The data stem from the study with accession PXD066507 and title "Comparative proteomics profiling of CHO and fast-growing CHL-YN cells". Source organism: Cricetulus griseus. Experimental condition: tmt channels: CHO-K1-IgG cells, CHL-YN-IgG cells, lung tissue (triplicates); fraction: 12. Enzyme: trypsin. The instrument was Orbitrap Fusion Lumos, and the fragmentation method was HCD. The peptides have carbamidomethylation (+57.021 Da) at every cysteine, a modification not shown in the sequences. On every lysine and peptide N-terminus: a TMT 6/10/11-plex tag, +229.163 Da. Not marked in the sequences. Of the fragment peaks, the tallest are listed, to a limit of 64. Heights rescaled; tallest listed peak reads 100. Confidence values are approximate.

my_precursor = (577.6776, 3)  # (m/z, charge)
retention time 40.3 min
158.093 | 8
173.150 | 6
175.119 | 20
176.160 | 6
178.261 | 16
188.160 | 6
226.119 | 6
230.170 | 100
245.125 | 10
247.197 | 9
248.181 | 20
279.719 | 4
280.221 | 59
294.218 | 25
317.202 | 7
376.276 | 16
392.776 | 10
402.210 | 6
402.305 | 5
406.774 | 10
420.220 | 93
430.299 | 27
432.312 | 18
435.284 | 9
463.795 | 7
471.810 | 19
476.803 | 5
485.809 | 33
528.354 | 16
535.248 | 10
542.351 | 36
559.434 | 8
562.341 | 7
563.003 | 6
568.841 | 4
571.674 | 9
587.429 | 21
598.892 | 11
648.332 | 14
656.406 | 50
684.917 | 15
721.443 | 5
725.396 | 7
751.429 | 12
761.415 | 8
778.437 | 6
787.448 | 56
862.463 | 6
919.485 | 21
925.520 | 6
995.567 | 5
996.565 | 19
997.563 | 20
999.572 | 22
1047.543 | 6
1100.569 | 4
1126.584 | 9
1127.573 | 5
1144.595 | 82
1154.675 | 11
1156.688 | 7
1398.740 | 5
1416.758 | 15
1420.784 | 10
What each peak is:
| m/z | ion |
|---|---|
| 175.119 | y1 |
| 420.220 | y4 |
| 535.248 | y5 |
| 648.332 | y6 |
| 761.415 | y7 |
| 862.463 | y8 |
| 919.485 | y9 |
| 1047.543 | y10 |
| 1144.595 | y11 |
| 587.429 | b1 |
| 294.218 | b1++ |
| 406.774 | b3++ |
| 435.284 | b4++ |
| 485.809 | b5++ |
| 542.351 | b6++ |
| 598.892 | b7++ |
| 656.406 | b8++ |
| 684.917 | b9++ |
| 158.093 | y1-NH3 |
| 245.125 | y2-NH3 |
| 402.210 | y4-H2O |
| 1126.584 | y11-H2O |
| 1127.573 | y11-NH3 |
| 476.803 | b5-H2O++ |
| 559.434 | a1 |
| 571.674 | prec-H2O+++ |
| 226.119 | internal PQ |
| 230.170 | cleaved tag |
Best candidate: KPQGTLLDGTSR [0.99]
Modified residues: only the fixed ones
Chemical formula: C69[13C]8H133N19[15N]2O23
Calculated monoisotopic mass: 1730.0092 Da
Mass error: +1.0 ppm
Bond coverage: 10 of 11
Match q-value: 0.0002
Source protein: Alcohol dehydrogenase 1 (LOC100760081, A0A8C2QBV5)
Species: Cricetulus griseus
Precursor neutral mass: 1730.011 Da
Stretches of unproven order: T10-S11